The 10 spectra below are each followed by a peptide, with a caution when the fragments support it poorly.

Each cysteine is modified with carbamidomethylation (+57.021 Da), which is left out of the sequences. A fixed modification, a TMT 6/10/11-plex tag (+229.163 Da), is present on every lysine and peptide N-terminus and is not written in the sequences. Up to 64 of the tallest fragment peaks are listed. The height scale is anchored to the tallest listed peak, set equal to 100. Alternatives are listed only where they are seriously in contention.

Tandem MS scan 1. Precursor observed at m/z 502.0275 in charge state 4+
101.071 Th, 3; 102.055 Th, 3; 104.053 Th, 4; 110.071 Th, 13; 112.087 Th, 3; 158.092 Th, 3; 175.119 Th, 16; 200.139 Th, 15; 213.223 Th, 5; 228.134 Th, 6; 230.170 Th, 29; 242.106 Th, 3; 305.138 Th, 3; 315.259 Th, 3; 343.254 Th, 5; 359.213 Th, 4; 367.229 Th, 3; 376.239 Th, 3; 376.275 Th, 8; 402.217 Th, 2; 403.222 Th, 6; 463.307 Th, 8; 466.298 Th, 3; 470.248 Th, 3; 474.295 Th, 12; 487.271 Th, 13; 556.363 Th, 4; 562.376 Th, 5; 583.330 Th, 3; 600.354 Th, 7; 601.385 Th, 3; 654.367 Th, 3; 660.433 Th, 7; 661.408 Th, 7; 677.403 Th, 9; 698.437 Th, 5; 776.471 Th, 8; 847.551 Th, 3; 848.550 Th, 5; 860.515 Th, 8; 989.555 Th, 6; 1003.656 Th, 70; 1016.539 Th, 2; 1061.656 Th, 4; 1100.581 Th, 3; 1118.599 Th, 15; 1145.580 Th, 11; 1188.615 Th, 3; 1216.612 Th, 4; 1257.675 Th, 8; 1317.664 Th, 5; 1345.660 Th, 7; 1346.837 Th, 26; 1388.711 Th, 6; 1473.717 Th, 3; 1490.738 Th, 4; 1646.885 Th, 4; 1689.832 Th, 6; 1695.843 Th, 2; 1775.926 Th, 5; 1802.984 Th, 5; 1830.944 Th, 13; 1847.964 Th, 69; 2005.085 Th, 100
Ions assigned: {"175.119": "y1", "660.433": "y3", "860.515": "y5", "989.555": "y6", "1118.599": "y7", "1646.885": "y11", "359.213": "b1", "487.271": "b2", "600.354": "b3", "1016.539": "b6", "1145.580": "b7", "1216.612": "b8", "1345.660": "b9", "1473.717": "b10", "158.092": "y1-17", "1100.581": "y7-18", "1257.675": "y8-17", "1388.711": "y9-17", "470.248": "b2-17", "583.330": "b3-17", "1188.615": "a8", "1317.664": "a9", "2005.085": "precursor", "101.071": "immonium Q", "102.055": "immonium E", "104.053": "immonium M", "112.087": "immonium R-17", "230.170": "cleaved tag"}
Hits:
  EQLMREEAEQKR (prob. 99%)
Bonds covered: 10 of 11; Species: Homo sapiens; Order not fixed by the main ion series: M4-R5

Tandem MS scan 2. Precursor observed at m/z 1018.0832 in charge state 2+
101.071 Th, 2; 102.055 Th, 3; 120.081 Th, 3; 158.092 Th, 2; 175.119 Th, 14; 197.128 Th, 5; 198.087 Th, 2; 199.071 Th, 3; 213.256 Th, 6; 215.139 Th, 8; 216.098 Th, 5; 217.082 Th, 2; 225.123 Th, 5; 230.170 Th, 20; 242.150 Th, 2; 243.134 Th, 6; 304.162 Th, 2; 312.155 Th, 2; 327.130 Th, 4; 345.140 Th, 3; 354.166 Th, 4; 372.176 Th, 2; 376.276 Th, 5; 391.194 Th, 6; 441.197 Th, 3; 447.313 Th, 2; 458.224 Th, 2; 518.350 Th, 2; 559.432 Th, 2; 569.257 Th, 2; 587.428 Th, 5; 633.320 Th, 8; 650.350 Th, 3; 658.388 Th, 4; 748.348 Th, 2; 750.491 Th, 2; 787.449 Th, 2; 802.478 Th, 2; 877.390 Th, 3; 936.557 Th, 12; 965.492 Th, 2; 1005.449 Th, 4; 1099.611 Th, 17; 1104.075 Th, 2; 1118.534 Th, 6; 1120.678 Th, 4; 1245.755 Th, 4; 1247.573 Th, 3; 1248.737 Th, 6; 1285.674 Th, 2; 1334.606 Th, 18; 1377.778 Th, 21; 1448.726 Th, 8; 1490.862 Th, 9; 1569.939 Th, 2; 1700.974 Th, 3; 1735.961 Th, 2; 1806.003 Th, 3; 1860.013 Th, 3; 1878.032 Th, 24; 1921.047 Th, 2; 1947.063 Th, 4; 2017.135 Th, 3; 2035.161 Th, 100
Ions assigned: {"175.119": "y1", "304.162": "y2", "658.388": "y5", "1099.611": "y9", "1285.674": "y11", "1448.726": "y12", "587.428": "b1", "750.491": "b2", "936.557": "b4", "1120.678": "b6", "1248.737": "b7", "1377.778": "b8", "1490.862": "b9", "802.478": "b10^2", "158.092": "y1-17", "559.432": "a1", "2035.161": "precursor", "101.071": "immonium Q", "102.055": "immonium E", "230.170": "cleaved tag"}
Hits:
  KYADALQEIIQER (prob. 99%)
Bonds covered: 10 of 12; Species: Homo sapiens; Order not fixed by the main ion series: A3-D4, A5-L6

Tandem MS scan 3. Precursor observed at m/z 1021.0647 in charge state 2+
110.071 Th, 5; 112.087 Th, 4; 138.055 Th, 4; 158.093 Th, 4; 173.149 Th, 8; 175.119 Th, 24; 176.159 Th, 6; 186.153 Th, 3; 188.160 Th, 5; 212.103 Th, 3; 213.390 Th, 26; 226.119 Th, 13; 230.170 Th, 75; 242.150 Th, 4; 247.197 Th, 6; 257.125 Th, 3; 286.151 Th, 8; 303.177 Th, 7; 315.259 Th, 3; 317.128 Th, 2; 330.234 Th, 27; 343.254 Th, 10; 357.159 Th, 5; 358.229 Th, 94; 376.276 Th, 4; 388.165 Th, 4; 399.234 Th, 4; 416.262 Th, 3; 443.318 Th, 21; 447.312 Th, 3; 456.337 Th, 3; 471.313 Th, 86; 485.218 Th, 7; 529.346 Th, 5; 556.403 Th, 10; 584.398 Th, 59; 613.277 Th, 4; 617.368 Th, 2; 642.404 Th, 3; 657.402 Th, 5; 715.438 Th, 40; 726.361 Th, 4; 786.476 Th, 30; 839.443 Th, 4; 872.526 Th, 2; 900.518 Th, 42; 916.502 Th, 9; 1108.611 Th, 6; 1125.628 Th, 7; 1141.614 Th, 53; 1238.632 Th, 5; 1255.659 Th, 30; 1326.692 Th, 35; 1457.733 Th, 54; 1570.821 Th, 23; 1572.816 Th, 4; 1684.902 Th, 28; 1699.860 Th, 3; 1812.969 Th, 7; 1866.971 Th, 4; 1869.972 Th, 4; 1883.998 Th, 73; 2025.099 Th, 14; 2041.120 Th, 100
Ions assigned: {"175.119": "y1", "303.177": "y2", "416.262": "y3", "529.346": "y4", "657.402": "y5", "916.502": "y7", "1141.614": "y9", "1255.659": "y10", "1326.692": "y11", "1457.733": "y12", "1570.821": "y13", "358.229": "b1", "471.313": "b2", "584.398": "b3", "715.438": "b4", "786.476": "b5", "900.518": "b6", "1125.628": "b8", "158.093": "y1-17", "286.151": "y2-17", "399.234": "y3-17", "1238.632": "y10-17", "1108.611": "b8-17", "330.234": "a1", "443.318": "a2", "556.403": "a3", "872.526": "a6", "2041.120": "precursor", "212.103": "int NP", "226.119": "int PQ", "242.150": "int QL", "257.125": "int QQ", "317.128": "int MAN", "357.159": "int PQM", "388.165": "int QMQ", "485.218": "int PQMQ", "613.277": "int PQMQQ", "726.361": "int PQMQQL", "112.087": "immonium R-17", "230.170": "cleaved tag"}
Hits:
  QLIMANPQMQQLIQR (prob. 99%)
Bonds covered: 12 of 14; Order not fixed by the main ion series: P7-Q8, M9-Q10

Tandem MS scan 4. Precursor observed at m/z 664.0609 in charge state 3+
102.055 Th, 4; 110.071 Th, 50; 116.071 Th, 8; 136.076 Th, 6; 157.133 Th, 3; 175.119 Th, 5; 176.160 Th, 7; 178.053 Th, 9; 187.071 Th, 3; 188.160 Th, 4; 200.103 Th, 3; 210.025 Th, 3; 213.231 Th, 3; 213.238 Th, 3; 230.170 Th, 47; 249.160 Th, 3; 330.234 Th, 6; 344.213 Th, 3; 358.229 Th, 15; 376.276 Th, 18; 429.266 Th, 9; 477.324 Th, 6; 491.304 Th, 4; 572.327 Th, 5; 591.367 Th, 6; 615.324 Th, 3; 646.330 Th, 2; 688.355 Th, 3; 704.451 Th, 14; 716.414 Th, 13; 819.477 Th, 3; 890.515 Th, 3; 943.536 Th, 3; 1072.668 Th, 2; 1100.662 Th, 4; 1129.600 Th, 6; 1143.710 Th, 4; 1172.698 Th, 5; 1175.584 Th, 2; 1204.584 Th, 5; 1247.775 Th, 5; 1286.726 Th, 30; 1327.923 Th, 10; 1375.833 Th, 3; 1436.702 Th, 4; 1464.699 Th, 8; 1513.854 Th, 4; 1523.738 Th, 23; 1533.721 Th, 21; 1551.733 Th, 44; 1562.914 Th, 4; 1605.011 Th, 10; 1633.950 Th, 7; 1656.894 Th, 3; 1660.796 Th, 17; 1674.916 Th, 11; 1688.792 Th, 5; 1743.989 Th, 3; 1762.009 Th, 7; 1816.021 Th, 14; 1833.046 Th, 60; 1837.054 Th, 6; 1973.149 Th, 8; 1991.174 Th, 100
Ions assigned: {"376.276": "y1", "477.324": "y2", "591.367": "y3", "704.451": "y4", "819.477": "y5", "890.515": "y6", "1247.775": "y7", "1375.833": "y8", "358.229": "b1", "429.266": "b2", "1100.662": "b5", "1286.726": "b7", "1513.854": "b9", "344.213": "y4-17^2", "330.234": "a1", "1072.668": "a5", "230.170": "cleaved tag"}
Hits:
  QAWQKADINTK (prob. 99%)
Bonds covered: 10 of 10; Species: Homo sapiens; Order not fixed by the main ion series: none

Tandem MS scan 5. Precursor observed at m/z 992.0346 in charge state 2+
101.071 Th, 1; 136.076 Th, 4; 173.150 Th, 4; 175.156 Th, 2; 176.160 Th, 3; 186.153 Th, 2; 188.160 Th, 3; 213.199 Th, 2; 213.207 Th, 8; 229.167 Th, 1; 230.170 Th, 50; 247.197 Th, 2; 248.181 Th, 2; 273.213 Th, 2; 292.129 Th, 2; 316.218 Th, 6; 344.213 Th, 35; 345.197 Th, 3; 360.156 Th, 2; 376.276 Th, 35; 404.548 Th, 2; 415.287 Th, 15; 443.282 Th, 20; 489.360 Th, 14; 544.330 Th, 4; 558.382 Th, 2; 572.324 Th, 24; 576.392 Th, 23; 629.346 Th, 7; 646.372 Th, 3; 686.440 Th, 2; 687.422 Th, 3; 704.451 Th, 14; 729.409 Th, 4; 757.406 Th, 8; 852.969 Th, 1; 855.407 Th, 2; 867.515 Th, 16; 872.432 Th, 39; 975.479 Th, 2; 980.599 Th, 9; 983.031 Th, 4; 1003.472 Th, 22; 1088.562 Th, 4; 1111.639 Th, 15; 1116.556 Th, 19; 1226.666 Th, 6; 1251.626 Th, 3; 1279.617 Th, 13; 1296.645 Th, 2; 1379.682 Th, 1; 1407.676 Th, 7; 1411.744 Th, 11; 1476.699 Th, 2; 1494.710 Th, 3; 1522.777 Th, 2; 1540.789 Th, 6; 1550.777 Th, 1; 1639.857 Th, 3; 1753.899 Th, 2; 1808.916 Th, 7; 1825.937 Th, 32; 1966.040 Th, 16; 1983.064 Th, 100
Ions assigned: {"376.276": "y1", "489.360": "y2", "576.392": "y3", "704.451": "y4", "867.515": "y5", "980.599": "y6", "1111.639": "y7", "1226.666": "y8", "1411.744": "y10", "1540.789": "y11", "1639.857": "y12", "344.213": "b1", "443.282": "b2", "572.324": "b3", "629.346": "b4", "757.406": "b5", "872.432": "b6", "1003.472": "b7", "1116.556": "b8", "1279.617": "b9", "1407.676": "b10", "1494.710": "b11", "558.382": "y3-18", "686.440": "y4-18", "687.422": "y4-17", "1522.777": "y11-18", "855.407": "b6-17", "1476.699": "b11-18", "316.218": "a1", "415.287": "a2", "544.330": "a3", "729.409": "a5", "975.479": "a7", "1088.562": "a8", "1251.626": "a9", "1379.682": "a10", "983.031": "precursor-18^2", "1983.064": "precursor", "292.129": "int YQ", "101.071": "immonium Q", "136.076": "immonium Y", "230.170": "cleaved tag"}
Hits:
  NVEGQDMLYQSLK (prob. 99%)
Bonds covered: 12 of 12; Order not fixed by the main ion series: none

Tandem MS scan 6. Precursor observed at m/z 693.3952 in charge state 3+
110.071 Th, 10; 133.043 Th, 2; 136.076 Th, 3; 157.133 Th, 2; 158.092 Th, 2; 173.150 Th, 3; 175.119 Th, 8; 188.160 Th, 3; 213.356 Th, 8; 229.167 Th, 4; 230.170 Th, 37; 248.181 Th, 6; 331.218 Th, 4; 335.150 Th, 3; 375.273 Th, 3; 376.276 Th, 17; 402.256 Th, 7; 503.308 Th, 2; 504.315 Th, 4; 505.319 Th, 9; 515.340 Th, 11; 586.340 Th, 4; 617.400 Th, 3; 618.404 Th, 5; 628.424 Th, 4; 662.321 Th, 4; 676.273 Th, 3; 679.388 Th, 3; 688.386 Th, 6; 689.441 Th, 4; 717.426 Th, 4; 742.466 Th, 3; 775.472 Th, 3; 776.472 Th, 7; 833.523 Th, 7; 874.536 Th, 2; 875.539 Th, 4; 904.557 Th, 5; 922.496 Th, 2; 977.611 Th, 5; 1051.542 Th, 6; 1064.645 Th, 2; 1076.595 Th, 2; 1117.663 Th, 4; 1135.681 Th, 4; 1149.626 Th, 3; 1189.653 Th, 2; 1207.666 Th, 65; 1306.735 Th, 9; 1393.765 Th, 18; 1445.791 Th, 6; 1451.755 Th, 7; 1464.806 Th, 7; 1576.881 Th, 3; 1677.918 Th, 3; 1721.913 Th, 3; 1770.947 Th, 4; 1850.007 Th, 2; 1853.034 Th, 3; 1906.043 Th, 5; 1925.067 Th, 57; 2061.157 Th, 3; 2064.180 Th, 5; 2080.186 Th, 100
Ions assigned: {"376.276": "y1", "833.523": "y5", "331.218": "b1", "402.256": "b2", "515.340": "b3", "628.424": "b4", "742.466": "b5", "717.426": "y4-17", "230.170": "cleaved tag"}
Hits:
  TALINSTGEEVAMRK (prob. 90%)
Bonds covered: 7 of 14; Species: Homo sapiens; Order not fixed by the main ion series: S6-E10, V11-R14

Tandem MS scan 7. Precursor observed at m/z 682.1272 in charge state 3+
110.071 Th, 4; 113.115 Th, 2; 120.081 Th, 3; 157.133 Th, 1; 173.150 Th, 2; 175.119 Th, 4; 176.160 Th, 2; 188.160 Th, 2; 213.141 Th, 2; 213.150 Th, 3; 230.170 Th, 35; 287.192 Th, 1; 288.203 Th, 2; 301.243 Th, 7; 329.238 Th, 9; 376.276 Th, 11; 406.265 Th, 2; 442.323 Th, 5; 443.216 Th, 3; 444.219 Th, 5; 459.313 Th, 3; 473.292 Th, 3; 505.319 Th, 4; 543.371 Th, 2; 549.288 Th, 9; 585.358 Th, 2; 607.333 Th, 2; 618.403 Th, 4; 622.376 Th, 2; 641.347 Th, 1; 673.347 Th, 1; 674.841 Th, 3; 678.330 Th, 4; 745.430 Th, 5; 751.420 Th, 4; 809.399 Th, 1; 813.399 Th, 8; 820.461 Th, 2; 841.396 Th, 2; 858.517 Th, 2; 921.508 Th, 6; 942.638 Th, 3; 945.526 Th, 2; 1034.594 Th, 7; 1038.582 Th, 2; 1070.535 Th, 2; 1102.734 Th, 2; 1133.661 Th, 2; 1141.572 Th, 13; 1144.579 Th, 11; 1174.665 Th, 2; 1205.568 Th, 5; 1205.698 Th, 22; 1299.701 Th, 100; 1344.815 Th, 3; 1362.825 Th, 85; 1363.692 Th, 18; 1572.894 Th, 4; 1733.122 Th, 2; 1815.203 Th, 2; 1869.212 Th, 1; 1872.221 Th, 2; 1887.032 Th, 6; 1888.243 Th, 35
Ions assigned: {"376.276": "y1", "1102.734": "y6", "942.638": "b4", "230.170": "cleaved tag"}
Hits:
  KLIELQAGKK (prob. 60%)

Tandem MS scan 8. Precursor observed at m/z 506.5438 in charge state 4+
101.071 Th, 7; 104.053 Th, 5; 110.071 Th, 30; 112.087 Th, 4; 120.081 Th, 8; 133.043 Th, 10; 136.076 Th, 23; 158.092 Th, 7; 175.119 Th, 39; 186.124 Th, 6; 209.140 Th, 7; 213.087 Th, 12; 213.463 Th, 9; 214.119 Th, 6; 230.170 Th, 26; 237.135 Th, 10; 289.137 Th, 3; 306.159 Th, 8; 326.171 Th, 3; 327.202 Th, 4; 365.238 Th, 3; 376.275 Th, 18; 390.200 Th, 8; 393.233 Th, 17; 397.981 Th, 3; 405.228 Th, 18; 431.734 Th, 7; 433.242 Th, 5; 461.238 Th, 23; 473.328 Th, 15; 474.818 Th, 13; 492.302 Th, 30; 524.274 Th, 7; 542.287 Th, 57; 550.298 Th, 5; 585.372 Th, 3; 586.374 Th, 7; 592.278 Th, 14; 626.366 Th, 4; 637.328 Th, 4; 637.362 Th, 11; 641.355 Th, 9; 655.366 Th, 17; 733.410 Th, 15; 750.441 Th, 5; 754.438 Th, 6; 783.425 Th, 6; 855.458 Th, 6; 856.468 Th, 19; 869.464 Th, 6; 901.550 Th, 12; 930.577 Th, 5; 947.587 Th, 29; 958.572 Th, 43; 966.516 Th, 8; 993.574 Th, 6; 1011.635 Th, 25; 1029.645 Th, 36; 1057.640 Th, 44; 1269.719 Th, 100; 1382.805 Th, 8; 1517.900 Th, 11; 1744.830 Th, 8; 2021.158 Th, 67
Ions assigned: {"175.119": "y1", "306.159": "y2", "405.228": "y3", "542.287": "y4", "641.355": "y5", "754.438": "y6", "869.464": "y7", "966.516": "y8", "901.550": "b4", "958.572": "b5", "1057.640": "b6", "1269.719": "b8", "1382.805": "b9", "158.092": "y1-17", "524.274": "y4-18", "930.577": "a5", "1029.645": "a6", "209.140": "int VH-28", "213.087": "int PD", "237.135": "int VH", "326.171": "int PDL", "101.071": "immonium Q", "104.053": "immonium M", "110.071": "immonium H", "112.087": "immonium R-17", "230.170": "cleaved tag"}
Hits:
  KQGEGVPDLVHVMR (prob. 99%)
Bonds covered: 10 of 13; Species: Homo sapiens; Order not fixed by the main ion series: K1-E4

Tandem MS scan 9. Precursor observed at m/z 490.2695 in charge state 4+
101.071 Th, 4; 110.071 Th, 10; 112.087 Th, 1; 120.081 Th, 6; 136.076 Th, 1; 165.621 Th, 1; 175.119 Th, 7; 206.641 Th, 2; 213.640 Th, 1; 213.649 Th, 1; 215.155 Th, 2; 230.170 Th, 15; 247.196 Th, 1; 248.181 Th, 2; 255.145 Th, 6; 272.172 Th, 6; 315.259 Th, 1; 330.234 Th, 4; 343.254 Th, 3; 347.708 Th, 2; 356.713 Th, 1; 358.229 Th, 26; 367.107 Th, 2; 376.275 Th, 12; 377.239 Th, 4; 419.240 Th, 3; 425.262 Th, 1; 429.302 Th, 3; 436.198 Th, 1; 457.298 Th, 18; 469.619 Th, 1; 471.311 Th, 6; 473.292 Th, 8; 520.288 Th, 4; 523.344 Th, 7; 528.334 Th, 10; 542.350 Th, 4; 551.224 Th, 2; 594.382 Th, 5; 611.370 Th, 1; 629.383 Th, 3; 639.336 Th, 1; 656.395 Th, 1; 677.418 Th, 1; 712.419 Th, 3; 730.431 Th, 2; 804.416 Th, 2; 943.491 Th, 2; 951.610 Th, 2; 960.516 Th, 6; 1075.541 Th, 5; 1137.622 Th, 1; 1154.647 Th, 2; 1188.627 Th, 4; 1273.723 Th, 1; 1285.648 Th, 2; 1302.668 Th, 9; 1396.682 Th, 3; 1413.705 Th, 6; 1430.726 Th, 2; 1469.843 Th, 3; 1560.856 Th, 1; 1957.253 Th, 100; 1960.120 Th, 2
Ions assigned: {"175.119": "y1", "272.172": "y2", "419.240": "y3", "520.288": "y4", "804.416": "y6", "960.516": "y7", "1075.541": "y8", "1188.627": "y9", "1302.668": "y10", "1430.726": "y11", "358.229": "b1", "457.298": "b2", "528.334": "b3", "656.395": "b4", "1154.647": "b8", "255.145": "y2-17", "639.336": "y5-18", "943.491": "y7-17", "1285.648": "y10-17", "1413.705": "y11-17", "1137.622": "b8-17", "330.234": "a1", "429.302": "a2", "101.071": "immonium Q", "110.071": "immonium H", "112.087": "immonium R-17", "120.081": "immonium F", "230.170": "cleaved tag"}
Hits:
  QVAQNLDRFHTFPR (prob. 99%)
Bonds covered: 12 of 13; Species: Homo sapiens; Order not fixed by the main ion series: F9-H10

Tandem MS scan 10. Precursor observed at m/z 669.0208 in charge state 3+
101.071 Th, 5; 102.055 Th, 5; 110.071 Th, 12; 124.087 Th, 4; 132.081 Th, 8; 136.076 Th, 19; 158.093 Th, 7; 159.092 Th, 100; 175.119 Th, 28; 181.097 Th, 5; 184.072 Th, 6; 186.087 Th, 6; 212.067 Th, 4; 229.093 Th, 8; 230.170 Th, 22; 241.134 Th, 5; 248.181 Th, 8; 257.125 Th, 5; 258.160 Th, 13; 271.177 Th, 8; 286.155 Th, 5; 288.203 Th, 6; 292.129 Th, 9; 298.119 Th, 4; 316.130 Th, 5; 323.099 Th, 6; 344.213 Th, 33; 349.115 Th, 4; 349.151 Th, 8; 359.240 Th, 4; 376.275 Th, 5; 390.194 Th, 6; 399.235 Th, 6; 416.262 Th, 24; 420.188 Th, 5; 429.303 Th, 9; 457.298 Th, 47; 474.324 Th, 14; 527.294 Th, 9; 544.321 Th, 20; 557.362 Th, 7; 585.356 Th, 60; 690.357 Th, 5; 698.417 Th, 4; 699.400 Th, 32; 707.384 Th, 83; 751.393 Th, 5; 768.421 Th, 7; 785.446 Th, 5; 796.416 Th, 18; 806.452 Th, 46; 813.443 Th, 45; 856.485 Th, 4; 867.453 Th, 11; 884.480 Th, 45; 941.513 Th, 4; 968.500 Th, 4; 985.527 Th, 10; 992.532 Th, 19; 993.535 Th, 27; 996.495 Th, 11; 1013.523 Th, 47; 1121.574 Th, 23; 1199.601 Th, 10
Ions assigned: {"175.119": "y1", "288.203": "y2", "359.240": "y3", "416.262": "y4", "544.321": "y5", "707.384": "y6", "806.452": "y7", "992.532": "y8", "1121.574": "y9", "344.213": "b1", "457.298": "b2", "585.356": "b3", "699.400": "b4", "813.443": "b5", "884.480": "b6", "1013.523": "b7", "1199.601": "b8", "158.093": "y1-17", "271.177": "y2-17", "399.235": "y4-17", "527.294": "y5-17", "690.357": "y6-17", "796.416": "b5-17", "867.453": "b6-17", "996.495": "b7-17", "429.303": "a2", "557.362": "a3", "785.446": "a5", "856.485": "a6", "985.527": "a7", "186.087": "int NA", "229.093": "int NN", "257.125": "int QGA", "258.160": "int WV-28", "286.155": "int WV", "292.129": "int YQ", "298.119": "int EW-18", "316.130": "int EW", "349.151": "int YQG", "420.188": "int YQGA", "101.071": "immonium Q", "102.055": "immonium E", "136.076": "immonium Y", "159.092": "immonium W", "230.170": "cleaved tag"}
Hits:
  NLQNNAEWVYQGAIR (prob. 99%)
Bonds covered: 14 of 14; Species: Homo sapiens; Order not fixed by the main ion series: none

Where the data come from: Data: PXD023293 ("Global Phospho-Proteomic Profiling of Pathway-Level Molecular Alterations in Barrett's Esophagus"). The specimen is from Homo sapiens. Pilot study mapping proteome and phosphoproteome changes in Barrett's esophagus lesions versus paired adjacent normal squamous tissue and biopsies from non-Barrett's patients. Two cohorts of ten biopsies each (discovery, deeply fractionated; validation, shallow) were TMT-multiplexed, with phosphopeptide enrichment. Digestion of the proteins employed trypsin. Instrument of acquisition: Q Exactive HF-X. Charge deconvolution was applied to those fragments whose charge was readable.